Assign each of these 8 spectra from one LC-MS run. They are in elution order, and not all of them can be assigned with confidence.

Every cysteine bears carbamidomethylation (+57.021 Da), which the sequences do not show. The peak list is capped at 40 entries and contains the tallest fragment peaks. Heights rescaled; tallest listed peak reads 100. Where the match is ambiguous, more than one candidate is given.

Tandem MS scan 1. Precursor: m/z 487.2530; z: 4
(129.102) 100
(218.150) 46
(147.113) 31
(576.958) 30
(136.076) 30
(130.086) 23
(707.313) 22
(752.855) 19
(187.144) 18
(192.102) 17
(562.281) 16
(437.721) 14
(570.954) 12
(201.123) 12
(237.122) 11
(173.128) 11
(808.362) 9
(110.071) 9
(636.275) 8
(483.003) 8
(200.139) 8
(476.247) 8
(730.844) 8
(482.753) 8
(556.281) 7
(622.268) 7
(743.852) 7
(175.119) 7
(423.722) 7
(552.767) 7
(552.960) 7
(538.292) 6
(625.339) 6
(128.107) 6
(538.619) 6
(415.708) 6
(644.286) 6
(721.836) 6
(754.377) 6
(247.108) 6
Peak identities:
y1-H2O	129.102
y1-NH3	130.086
y1	147.113
a2	173.128
y2-H2O	200.139
b2	201.123
y2	218.150
b8(2+)	437.721
p-H2O(4+)	482.753
p-NH3(4+)	483.003
b14(3+)	538.619
b10(2+)	552.767
b15(3+)	576.958
y13-H2O(2+)	743.852
y13(2+)	752.855
Rank 1: VTIKPAPETEKRPQDAK plus a calcium ion in place of two protons (+37.947 Da), site not determined 40%

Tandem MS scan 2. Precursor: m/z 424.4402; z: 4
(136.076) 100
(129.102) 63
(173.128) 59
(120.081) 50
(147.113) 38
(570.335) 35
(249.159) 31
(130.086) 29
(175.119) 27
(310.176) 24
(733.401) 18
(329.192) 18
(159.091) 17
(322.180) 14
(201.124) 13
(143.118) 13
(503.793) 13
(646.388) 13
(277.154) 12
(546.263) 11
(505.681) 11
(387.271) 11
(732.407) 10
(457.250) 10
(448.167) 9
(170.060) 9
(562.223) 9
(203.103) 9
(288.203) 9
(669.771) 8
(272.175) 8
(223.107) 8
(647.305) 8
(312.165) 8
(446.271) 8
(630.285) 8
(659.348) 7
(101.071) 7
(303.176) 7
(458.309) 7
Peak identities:
y1-H2O	129.102
y1-NH3	130.086
Imm-Y	136.076
y1	147.113
a2	201.124
y2	310.176
b10(2+)	562.223
y11(2+)	669.771
Rank 1: LDKACEPGVDYVYK with a calcium ion in place of two protons (+37.947 Da); the site is not settled 40%

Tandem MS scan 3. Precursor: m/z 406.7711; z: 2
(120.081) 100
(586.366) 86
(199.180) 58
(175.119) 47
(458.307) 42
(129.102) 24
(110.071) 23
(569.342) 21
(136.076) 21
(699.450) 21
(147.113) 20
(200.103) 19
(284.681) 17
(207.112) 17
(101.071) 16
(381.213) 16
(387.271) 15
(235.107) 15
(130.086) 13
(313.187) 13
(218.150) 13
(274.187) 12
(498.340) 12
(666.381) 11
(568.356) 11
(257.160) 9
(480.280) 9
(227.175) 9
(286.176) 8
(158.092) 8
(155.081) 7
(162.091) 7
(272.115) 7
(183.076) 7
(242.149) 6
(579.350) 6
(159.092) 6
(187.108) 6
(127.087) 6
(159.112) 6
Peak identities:
Imm-Q	101.071
y1-NH3	158.092
y1	175.119
a2	199.180
b2	227.175
y4	458.307
y5-NH3	569.342
y5	586.366
y6	699.450
Rank 1: LLQLLGR 80%

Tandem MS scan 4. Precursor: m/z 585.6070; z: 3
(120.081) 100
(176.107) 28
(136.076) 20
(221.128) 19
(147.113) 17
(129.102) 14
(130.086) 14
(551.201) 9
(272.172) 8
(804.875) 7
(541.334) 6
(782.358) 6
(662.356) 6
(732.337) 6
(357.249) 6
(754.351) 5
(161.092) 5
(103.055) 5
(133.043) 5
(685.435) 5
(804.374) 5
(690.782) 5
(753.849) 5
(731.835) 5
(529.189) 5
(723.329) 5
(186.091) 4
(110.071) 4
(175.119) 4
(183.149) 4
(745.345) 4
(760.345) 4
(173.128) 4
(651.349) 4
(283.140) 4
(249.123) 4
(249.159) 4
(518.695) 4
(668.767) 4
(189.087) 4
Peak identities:
Imm-H	110.071
Imm-F	120.081
y1-H2O	129.102
y1-NH3	130.086
Imm-C(cam)	133.043
y1	147.113
a2	221.128
b2	249.123
y3	357.249
y5	541.334
b9(2+)	551.201
b12-H2O(2+)	690.782
y13(2+)	753.849
y13(2+) isotope	754.351
y14(2+)	804.374
y14(2+) isotope	804.875
Rank 1: FTCTVTHTDLPSPLK and a calcium ion in place of two protons (+37.947 Da), position not fixed by the fragments 40%

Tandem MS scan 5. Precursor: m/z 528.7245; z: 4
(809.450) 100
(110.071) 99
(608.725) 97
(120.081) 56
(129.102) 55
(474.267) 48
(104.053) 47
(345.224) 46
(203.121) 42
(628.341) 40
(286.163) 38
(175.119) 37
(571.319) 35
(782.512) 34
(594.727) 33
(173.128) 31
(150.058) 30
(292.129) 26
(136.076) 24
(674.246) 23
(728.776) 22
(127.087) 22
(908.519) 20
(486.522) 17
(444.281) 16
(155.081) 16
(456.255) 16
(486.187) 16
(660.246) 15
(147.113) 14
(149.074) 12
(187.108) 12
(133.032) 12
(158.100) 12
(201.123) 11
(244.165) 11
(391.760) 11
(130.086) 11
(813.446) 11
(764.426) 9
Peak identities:
Imm-M	104.053
Imm-H	110.071
Imm-Y	136.076
y1	175.119
y5(2+)	286.163
y3	345.224
y4-H2O	456.255
y4	474.267
y5	571.319
y6	628.341
Rank 1: MCPQLQQYEMHGPEGLR and a calcium ion in place of two protons (+37.947 Da), position not fixed by the fragments 40%

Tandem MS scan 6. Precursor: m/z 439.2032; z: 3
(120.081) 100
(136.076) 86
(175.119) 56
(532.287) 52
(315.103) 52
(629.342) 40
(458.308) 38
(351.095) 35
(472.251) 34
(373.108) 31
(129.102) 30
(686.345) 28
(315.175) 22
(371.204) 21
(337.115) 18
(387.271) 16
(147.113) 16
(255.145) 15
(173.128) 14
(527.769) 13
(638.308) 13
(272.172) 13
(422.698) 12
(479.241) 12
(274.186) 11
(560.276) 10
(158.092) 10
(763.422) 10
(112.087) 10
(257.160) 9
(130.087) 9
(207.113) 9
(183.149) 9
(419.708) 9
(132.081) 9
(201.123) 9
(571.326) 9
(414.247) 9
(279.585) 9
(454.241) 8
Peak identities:
Imm-R-NH3	112.087
Imm-F	120.081
y1-NH3	158.092
y1	175.119
y2-NH3	257.160
y2	274.186
y3	387.271
y7(2+)	419.708
y4	458.308
Rank 1: TNFDNDIALVR with a calcium ion in place of two protons (+37.947 Da); the site is not settled 90%

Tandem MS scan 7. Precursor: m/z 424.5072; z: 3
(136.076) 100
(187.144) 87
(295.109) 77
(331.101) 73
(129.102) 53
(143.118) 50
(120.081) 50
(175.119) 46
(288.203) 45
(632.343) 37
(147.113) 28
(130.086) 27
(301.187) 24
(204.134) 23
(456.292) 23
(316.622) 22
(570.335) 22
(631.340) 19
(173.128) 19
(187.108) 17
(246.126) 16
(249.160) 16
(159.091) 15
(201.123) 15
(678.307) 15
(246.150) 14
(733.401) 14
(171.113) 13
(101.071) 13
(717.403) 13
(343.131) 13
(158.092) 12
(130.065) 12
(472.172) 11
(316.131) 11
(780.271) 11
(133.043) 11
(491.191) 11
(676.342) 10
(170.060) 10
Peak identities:
Imm-F	120.081
y1-H2O	129.102
y1-NH3	130.086
a1	133.043
Imm-Y	136.076
y1	147.113
y2-NH3	187.108
y2	204.134
a2	246.126
y3	301.187
y8-NH3(2+)	491.191
Rank 1: CLAYDFYPGK with a calcium ion in place of two protons (+37.947 Da); the site is not settled 40%

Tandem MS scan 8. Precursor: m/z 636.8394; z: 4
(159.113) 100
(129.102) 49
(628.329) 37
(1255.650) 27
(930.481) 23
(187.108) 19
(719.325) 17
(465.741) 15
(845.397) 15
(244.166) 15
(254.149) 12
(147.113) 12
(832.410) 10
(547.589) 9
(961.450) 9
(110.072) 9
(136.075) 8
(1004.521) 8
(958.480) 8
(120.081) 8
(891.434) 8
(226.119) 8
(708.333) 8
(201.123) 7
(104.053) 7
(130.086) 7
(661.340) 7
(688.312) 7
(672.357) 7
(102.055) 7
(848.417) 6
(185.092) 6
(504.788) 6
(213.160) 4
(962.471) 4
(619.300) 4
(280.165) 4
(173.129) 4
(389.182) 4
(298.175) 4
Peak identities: nothing assigned
Rank 1: no reliable match

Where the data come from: Organisms in this study: Mycobacterium tuberculosis and Homo sapiens. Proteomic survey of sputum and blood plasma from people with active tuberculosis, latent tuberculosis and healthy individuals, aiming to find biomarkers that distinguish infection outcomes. Sample details: material: blood plasma; extract: FASP tryptic digest. Proteins were digested with trypsin. Spectra were acquired by HCD fragmentation; the instrument was Q Exactive.